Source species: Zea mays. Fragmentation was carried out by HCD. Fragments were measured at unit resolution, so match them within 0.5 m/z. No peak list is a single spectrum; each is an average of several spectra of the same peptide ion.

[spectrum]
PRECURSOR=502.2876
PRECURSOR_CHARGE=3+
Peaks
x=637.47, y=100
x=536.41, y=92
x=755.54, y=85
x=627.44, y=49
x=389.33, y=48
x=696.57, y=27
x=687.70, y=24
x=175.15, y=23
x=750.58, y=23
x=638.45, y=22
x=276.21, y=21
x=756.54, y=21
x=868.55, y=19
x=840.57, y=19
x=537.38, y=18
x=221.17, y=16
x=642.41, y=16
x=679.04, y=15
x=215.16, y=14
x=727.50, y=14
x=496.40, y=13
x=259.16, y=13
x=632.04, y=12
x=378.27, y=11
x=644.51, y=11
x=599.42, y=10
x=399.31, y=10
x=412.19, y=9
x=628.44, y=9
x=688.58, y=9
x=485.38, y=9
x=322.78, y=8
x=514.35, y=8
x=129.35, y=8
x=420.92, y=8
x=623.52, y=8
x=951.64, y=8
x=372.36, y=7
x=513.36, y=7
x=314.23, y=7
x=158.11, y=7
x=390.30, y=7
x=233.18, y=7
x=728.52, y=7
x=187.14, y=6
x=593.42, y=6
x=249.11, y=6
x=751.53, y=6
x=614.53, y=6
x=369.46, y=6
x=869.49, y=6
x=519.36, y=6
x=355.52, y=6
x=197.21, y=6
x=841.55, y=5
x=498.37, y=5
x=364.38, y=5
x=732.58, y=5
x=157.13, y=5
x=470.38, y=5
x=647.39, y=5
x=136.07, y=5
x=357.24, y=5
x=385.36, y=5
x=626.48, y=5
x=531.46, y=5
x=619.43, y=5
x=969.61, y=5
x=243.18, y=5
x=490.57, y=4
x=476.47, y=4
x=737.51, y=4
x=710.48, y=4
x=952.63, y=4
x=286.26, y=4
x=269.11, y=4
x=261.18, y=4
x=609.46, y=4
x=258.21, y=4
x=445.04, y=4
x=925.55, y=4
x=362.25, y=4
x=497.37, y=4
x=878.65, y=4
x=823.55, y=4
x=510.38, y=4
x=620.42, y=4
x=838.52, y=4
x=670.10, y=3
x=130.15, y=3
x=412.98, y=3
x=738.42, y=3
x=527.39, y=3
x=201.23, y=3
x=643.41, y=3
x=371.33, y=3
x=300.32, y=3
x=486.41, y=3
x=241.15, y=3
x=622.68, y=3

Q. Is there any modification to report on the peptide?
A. No reportable modification.

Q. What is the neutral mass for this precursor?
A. Take the m/z, subtract 1.00728, multiply what remains by 3, and you get 1503.841 Da.

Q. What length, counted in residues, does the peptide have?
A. Residue count: 12.

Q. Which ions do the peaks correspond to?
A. y1 175.15 | a2 215.16 | b2 243.18 | y2-18 258.21 | y2-17 259.16 | y2 276.21 | b6(2+) 378.27 | y3 389.33 | y3 iso1 390.30 | b3 399.31 | b8(2+) 485.38 | p-18(3+) 496.40 | b4 498.37 | y4 536.41 | y4 iso1 537.38 | a5 599.42 | b5-18 609.46 | y5-18 619.43 | b5 627.44 | b5 iso1 628.44 | y10(2+) 632.04 | y5 637.47 | y5 iso1 638.45 | y11-18(2+) 687.70 | y11(2+) 696.57 | y6 750.58 | y6 iso1 751.53 | b6 755.54 | b6 iso1 756.54 | b7 868.55 | b7 iso1 869.49 | y7 878.65 | b8 969.61

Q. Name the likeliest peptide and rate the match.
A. IERVEQLTFLTR
Certainty: secure, 99%

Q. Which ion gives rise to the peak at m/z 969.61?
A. m/z 969.61 is due to b8, that is, the first 8 residues (IERVEQLT), charge 1+.

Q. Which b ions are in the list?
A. b2, b3, b4, b5, b6, b7 and b8.

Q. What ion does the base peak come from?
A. The annotation at m/z 637.47 is y5, which stands for the last 5 residues (TFLTR), charge 1+.

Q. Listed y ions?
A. y1, y2, y3, y4, y5, y6, y7, y10 and y11.